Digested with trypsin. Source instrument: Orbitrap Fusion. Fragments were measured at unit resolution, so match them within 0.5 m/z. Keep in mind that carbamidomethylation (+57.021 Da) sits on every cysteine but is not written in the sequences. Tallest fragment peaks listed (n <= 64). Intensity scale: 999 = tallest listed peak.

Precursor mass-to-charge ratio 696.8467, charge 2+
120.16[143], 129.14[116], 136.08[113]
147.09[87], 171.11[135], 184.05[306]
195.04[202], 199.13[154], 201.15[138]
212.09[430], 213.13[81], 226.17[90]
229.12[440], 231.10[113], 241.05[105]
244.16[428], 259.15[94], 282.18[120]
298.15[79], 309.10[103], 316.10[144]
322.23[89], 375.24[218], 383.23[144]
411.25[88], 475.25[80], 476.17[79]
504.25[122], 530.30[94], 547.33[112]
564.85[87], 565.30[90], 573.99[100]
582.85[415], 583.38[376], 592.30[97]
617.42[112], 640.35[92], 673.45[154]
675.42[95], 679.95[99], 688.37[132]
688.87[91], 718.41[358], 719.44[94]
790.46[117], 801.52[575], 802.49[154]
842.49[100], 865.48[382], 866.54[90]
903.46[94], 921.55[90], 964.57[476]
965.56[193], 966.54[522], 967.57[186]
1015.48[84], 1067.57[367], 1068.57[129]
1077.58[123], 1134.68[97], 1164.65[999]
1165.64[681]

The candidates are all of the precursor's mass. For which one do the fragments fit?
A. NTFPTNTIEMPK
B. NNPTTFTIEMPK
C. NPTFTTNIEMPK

It is B, NNPTTFTIEMPK. b and y ions matched in the spectrum: 7 for A, 13 for B and 6 for C.

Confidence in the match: very high
Marked peaks:
147.09	y1
244.16	y2
375.24	y3
504.25	y4
617.42	y5
718.41	y6
865.48	y7
966.54	y8
1067.57	y9
1164.65	y10
582.85	y10^2
229.12	b2
675.42	b6
129.14	y1-H2O
226.17	y2-H2O
212.09	b2-NH3
309.10	b3-NH3
201.15	a2
298.15	a3
120.16	Imm-F
719.44	y6+i
866.54	y7+i
967.57	y8+i
1068.57	y9+i
1165.64	y10+i